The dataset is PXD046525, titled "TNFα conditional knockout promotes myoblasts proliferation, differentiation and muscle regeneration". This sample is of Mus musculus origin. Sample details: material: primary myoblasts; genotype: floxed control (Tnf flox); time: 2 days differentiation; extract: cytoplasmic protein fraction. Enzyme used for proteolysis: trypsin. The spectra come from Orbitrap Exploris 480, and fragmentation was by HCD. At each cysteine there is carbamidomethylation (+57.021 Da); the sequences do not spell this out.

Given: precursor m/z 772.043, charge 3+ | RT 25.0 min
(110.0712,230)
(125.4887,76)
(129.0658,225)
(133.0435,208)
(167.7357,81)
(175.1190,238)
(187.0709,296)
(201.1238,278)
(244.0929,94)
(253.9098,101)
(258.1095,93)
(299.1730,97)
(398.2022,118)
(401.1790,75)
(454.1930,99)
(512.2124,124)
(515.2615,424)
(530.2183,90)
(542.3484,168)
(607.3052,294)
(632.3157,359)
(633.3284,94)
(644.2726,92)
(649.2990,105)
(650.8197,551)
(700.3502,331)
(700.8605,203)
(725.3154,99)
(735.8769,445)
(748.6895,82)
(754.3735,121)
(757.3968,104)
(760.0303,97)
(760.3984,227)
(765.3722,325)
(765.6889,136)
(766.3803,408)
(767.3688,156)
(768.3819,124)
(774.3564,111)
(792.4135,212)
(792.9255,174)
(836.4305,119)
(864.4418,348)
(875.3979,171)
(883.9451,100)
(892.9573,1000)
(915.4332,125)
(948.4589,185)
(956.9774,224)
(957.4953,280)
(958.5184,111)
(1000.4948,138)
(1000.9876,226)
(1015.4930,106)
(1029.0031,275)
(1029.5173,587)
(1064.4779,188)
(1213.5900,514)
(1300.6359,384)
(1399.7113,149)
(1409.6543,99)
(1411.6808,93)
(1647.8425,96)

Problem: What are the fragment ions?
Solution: y1+ = 175.12, y5+ = 632.32, y6+ = 760.40, y9+ = 1029.52, y9++ = 515.26, y11+ = 1213.59, y11++ = 607.31, y12+ = 1300.64, y12++ = 650.82, y13+ = 1399.71, y13++ = 700.35, y14++ = 735.88, y15++ = 792.41, y17++ = 864.44, y18++ = 892.96, y19++ = 956.98, y20++ = 1000.49, y21++ = 1029.00, b2+ = 129.07, b3+ = 258.11, b6+ = 530.22, b8+ = 644.27, b11+ = 915.43, y18-H2O++ = 883.95, y19-NH3++ = 948.46, b6-H2O+ = 512.21, p-NH3+++ = 766.38, int(GE) = 187.07, int(SL) = 201.12, int(GEG) = 244.09, int(PGDK) = 398.20, int(PSPGD) = 454.19, y20++ isotope = 1000.99

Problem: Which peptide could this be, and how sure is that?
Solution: AGEGSQGGSLAVSPSPGDKPMTQR (prob. 99%)

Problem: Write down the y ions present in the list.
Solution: y1, y5, y6, y9, y11, y12, y13, y14, y15, y17, y18, y19, y20 and y21.

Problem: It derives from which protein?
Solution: Membrane protein FAM174A (Fam174a, Q9D3L0), residues 100 to 123.

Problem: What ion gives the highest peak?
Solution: The signal at m/z 892.9573 corresponds to y18++, namely the last 18 residues (GGSLAVSPSPGDKPMTQR), charge 2+.